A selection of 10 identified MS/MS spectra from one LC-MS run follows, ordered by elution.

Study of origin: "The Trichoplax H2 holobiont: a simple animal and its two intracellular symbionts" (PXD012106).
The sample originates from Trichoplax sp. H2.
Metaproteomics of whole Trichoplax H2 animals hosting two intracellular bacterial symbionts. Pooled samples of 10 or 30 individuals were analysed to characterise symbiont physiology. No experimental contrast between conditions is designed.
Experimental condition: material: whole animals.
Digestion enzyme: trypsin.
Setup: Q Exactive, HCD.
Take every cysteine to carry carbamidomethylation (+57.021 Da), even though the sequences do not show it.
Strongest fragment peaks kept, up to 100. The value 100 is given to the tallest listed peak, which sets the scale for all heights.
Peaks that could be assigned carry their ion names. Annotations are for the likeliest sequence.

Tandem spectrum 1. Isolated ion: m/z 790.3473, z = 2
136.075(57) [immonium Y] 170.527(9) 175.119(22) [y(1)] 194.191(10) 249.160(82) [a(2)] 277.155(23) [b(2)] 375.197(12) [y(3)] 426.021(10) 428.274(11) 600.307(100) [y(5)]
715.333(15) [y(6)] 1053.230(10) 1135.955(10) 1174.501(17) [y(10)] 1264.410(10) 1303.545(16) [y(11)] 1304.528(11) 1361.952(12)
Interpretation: IYESDEQDPQAER
P(correct): 0.99
Monoisotopic mass: 1578.6798 Da
Share of listed intensity explained: 79%
Source protein: Thioredoxin domain-containing protein (TRIADDRAFT_60230, B3S7N1)
Residues the ladder does not order: I1-Y2, S4-Q7, P9-Q10, A11-E12

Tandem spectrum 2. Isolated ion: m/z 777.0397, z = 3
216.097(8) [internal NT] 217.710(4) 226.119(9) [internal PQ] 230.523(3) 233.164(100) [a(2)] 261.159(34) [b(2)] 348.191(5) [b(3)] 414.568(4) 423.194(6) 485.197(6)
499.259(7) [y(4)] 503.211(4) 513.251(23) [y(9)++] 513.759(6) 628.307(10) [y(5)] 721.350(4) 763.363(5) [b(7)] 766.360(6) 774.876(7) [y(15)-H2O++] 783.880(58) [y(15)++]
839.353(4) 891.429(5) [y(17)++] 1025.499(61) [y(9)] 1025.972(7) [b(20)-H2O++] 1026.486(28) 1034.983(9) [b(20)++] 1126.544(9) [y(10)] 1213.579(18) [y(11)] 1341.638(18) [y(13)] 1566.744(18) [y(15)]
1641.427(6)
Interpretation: FISAENTPQGASTPTAQETHNK
P(correct): 0.99
Monoisotopic mass: 2328.0982 Da
Share of listed intensity explained: 83%
Source protein: Cyclic nucleotide-binding domain-containing protein (TRIADDRAFT_55492, B3RV15)
Residues the ladder does not order: F1-I2, A4-E5, N6-T7, P8-Q9, G10-A11, P14-Q17, T19-H20, N21-K22

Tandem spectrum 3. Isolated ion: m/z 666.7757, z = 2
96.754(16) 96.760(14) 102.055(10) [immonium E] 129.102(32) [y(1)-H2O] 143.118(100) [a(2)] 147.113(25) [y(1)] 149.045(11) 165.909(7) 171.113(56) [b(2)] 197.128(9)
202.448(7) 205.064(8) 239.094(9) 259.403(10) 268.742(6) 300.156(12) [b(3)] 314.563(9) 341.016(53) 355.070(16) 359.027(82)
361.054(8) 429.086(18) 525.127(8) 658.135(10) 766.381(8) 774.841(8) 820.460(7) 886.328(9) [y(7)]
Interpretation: GLEFDM(ox)TSCEK
P(correct): 0.90
Monoisotopic mass: 1331.5374 Da
Share of listed intensity explained: 43%
Source protein: Uncharacterized protein (TRIADDRAFT_60038, B3S747)
Residues the ladder does not order: G1-L2, D5-E10

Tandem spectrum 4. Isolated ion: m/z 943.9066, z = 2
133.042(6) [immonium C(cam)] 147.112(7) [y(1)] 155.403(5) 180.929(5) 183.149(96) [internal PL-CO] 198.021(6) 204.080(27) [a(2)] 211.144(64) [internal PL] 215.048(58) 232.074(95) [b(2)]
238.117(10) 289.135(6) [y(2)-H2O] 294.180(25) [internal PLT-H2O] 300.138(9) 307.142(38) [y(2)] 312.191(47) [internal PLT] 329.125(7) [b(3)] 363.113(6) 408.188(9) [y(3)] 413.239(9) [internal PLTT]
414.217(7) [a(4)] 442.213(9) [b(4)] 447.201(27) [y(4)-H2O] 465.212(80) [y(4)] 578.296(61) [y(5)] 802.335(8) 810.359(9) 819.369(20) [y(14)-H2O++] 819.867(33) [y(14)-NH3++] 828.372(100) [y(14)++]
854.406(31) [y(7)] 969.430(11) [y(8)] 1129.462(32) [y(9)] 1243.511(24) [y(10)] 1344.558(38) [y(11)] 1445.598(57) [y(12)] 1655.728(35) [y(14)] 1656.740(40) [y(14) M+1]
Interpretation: ACPLTTNCDFEIGTCK
P(correct): 0.99
Monoisotopic mass: 1885.8009 Da
Share of listed intensity explained: 90%
Source protein: MAM domain-containing protein (TRIADDRAFT_64188, B3S5U0)
Residues the ladder does not order: A1-C2, F10-E11

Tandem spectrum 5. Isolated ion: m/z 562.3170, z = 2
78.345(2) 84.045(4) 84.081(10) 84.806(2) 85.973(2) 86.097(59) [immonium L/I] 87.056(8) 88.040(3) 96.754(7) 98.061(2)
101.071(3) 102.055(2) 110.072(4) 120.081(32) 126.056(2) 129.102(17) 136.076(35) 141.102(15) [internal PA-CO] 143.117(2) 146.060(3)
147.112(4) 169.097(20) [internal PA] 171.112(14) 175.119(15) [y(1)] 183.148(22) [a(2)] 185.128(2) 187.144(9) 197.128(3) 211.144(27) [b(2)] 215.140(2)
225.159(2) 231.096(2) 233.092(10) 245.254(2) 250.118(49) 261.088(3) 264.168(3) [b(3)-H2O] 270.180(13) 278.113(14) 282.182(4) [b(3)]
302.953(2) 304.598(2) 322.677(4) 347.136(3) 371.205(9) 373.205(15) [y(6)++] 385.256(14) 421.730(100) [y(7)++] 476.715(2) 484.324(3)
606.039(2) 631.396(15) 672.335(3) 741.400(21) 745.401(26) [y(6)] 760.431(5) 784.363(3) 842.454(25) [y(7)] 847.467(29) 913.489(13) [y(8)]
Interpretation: LPAPPLCSLR
P(correct): 0.90
Monoisotopic mass: 1122.6220 Da
Share of listed intensity explained: 47%
Source protein: Uncharacterized protein (TRIADDRAFT_54273, B3RRK3)
Residues the ladder does not order: L1-P2, P5-L9
Probable second peptide in the scan: NYSEFVPLR, charge 2, m/z 562.79; its peaks: b(2) at 278.11 | y(3) at 385.26 | y(4) at 484.32 | y(5) at 631.40 | y(6) at 760.43 | y(7) at 847.47

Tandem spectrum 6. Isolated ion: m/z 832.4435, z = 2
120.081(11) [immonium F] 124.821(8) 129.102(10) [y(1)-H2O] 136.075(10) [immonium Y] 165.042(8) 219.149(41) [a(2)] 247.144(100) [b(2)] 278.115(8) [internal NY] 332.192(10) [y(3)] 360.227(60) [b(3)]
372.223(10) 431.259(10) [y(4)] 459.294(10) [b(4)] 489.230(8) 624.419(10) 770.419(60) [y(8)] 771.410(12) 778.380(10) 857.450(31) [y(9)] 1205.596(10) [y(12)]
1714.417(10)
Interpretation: VFIVANYSPAGNVQGK
P(correct): 0.90
Monoisotopic mass: 1662.8730 Da
Share of listed intensity explained: 83%
Source protein: SCP domain-containing protein (TRIADDRAFT_51643, B3RKD7)
Residues the ladder does not order: V1-F2, A5-Y7, P9-N12, Q14-K16

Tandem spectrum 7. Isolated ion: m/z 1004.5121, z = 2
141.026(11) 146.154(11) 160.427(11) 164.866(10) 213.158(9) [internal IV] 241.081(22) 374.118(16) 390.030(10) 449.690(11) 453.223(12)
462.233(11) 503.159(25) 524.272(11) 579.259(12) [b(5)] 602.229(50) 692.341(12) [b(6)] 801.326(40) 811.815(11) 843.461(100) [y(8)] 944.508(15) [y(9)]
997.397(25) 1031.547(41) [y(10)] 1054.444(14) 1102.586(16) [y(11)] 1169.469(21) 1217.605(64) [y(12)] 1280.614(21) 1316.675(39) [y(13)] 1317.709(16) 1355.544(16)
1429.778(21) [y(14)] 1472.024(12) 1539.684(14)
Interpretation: GITCFIVDASTPGVTVSQR
P(correct): 0.90
Monoisotopic mass: 2007.0095 Da
Share of listed intensity explained: 45%
Source protein: Short/branched chain specific acyl-CoA dehydrogenase, mitochondrial (TRIADDRAFT_19851, B3RK82)
Residues the ladder does not order: G1-F5, P12-R19

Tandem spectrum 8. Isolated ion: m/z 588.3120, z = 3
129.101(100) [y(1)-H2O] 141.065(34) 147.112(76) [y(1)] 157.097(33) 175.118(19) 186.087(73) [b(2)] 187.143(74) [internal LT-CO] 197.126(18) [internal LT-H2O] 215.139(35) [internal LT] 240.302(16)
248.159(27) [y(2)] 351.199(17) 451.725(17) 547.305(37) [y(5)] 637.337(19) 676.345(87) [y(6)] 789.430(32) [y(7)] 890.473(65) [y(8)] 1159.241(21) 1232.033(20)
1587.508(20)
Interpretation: ANFDQLALTLEDAITK
P(correct): 0.90
Monoisotopic mass: 1761.9149 Da
Share of listed intensity explained: 74%
Source protein: Transmembrane protein 143 (TRIADDRAFT_55781, B3RVU7)
Residues the ladder does not order: A1-N2, F3-L8, D12-I14

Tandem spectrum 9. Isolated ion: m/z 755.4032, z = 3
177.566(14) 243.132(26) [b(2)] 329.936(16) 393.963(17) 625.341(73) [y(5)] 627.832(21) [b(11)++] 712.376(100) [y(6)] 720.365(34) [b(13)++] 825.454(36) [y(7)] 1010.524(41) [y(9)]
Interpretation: LENDKDILEALNALSGFFVR
P(correct): 0.90
Monoisotopic mass: 2263.1848 Da
Share of listed intensity explained: 87%
Source protein: Conserved oligomeric Golgi complex subunit 6 (TRIADDRAFT_49713, B3RLZ3)
Residues the ladder does not order: L1-E2, N3-L11, N12-A13, G16-R20

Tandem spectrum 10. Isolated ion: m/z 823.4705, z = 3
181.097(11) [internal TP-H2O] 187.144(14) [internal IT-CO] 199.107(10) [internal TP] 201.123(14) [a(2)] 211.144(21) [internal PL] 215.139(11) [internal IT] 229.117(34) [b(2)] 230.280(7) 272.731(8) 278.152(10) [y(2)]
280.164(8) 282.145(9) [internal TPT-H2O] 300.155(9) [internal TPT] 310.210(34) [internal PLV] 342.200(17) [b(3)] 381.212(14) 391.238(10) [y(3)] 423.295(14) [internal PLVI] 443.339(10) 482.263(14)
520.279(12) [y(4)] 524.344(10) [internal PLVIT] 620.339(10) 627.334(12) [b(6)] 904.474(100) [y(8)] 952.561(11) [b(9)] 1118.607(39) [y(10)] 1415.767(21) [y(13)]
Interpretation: LDISTPLVITPTVTIGEVVEIMK
P(correct): 0.90
Monoisotopic mass: 2467.3859 Da
Share of listed intensity explained: 86%
Source protein: Cystathionine beta-synthase (TRIADDRAFT_30632, B3S7J1)
Residues the ladder does not order: L1-D2, S4-P6, L7-I9, P11-V13, T14-I15, G16-V19, M22-K23